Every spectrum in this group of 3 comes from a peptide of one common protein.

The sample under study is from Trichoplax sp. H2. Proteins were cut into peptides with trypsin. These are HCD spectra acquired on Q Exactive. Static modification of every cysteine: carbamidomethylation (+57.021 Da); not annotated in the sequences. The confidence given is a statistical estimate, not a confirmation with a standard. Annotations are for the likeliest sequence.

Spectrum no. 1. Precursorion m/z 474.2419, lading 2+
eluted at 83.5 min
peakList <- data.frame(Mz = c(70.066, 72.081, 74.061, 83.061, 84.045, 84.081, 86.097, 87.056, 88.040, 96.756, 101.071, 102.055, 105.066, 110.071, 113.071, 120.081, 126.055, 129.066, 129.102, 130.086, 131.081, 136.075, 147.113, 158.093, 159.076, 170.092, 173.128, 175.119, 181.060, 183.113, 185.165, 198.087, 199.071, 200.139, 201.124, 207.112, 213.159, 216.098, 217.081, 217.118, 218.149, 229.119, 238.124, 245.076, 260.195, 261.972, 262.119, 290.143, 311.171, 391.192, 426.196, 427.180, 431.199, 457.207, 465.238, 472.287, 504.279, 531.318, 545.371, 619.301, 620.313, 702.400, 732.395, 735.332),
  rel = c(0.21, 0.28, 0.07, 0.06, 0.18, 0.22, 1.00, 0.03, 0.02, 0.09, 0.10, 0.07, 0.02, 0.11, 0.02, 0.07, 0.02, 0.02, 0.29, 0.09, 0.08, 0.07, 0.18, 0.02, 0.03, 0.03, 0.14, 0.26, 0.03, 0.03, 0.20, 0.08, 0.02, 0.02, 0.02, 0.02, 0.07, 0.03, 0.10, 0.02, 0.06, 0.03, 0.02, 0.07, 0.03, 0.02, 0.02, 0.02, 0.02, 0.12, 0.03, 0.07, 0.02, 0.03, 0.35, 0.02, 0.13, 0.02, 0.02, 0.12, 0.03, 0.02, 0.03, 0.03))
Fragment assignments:
m/z 175.12: y1
m/z 290.14: y2
m/z 391.19: y3
m/z 504.28: y4
m/z 619.30: y5
m/z 732.40: y6
m/z 216.10: b2
m/z 158.09: y1-NH3
m/z 198.09: b2-H2O
m/z 199.07: b2-NH3
m/z 311.17: b3-H2O
m/z 426.20: b4-H2O
m/z 427.18: b4-NH3
m/z 101.07: a1
m/z 465.24: prec-H2O++
m/z 173.13: int. SL-CO
m/z 183.11: int. SL-H2O
m/z 201.12: int. SL
m/z 217.08: int. TD
m/z 229.12: int. LD
m/z 74.06: imm. T
m/z 84.05: imm. Q-NH3
m/z 86.10: imm. L/I
m/z 88.04: imm. D
Rank 1: QSLDITDR - 0.99

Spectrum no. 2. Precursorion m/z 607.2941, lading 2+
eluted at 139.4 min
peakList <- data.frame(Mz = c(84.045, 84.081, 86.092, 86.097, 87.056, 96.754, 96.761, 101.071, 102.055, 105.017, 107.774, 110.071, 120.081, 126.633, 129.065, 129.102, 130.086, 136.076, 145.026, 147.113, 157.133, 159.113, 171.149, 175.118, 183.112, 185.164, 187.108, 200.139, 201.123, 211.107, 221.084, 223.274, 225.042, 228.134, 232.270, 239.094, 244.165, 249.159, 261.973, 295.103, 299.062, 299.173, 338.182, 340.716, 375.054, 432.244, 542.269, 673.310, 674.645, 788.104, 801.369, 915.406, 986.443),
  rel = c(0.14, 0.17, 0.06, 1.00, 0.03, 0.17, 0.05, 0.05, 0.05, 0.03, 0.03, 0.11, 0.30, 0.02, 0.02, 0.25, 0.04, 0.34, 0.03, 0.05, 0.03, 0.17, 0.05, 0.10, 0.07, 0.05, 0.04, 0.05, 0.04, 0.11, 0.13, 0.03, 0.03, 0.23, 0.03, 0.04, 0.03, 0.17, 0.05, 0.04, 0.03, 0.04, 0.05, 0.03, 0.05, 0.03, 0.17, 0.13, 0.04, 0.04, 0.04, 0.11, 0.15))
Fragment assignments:
m/z 175.12: y1
m/z 338.18: y2
m/z 542.27: y4
m/z 673.31: y5
m/z 801.37: y6
m/z 915.41: y7
m/z 986.44: y8
m/z 228.13: b2
m/z 299.17: b3
m/z 211.11: b2-NH3
m/z 200.14: a2
m/z 84.05: imm. Q-NH3
m/z 86.10: imm. L/I
m/z 87.06: imm. N
m/z 101.07: imm. Q
m/z 120.08: imm. F
m/z 136.08: imm. Y
Rank 1: LNANQMGFYR - 0.99

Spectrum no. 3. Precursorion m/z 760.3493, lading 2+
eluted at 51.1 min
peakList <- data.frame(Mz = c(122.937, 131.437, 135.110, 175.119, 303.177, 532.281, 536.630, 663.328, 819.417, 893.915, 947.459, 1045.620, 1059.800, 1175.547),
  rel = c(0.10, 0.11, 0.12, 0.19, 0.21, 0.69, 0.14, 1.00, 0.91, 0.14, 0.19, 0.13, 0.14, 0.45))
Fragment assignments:
m/z 175.12: y1
m/z 303.18: y2
m/z 532.28: y4
m/z 663.33: y5
m/z 819.42: y7
m/z 947.46: y8
m/z 1175.55: y10
Rank 1: DTQNNQGVMTQQR - 0.99

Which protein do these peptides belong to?
Aminopeptidase (TRIADDRAFT_63982, B3S0G5, Trichoplax adhaerens).

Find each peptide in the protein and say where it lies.
DTQNNQGVMTQQR (568-580), LNANQMGFYR (644-653), QSLDITDR (834-841).

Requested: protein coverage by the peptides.
31 of 976 residues covered (3%).